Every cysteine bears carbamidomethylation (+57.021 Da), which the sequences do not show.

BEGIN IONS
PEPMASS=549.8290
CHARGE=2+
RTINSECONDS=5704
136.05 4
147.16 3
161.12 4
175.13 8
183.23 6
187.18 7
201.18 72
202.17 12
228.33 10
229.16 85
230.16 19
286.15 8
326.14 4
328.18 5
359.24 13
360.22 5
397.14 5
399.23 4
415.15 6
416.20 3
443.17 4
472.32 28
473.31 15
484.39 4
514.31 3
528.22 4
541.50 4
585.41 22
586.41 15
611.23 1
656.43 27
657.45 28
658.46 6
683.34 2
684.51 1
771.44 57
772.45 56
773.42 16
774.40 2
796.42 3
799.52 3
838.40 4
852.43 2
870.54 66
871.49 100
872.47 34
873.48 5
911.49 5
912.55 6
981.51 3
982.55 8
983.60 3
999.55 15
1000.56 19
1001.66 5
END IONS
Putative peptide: VQ(+0.98)VDAILALR [99%]
Chemical formula: C49H87N13O15
Monoisotopic mass: 1097.6445 Da
Share of listed intensity explained: 50%
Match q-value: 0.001
Measured neutral mass: 1097.643 Da
Residues the ladder does not order: A8-L9
What each peak is: 175.13 -> y1; 359.24 -> y3; 472.32 -> y4; 585.41 -> y5; 656.43 -> y6; 771.44 -> y7; 870.54 -> y8; 999.55 -> y9; 229.16 -> b2; 328.18 -> b3; 443.17 -> b4; 514.31 -> b5; 852.43 -> y8-H2O; 981.51 -> y9-H2O; 982.55 -> y9-NH3; 201.18 -> a2; 415.15 -> a4; 983.60 -> y9-NH3 isotope

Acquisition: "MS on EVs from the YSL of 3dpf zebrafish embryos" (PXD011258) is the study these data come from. Taxonomy: Danio rerio. Protease used: trypsin. Spectra were acquired by HCD fragmentation; the instrument was LTQ Orbitrap. Fragment masses are of low resolution, good to about 0.5 m/z.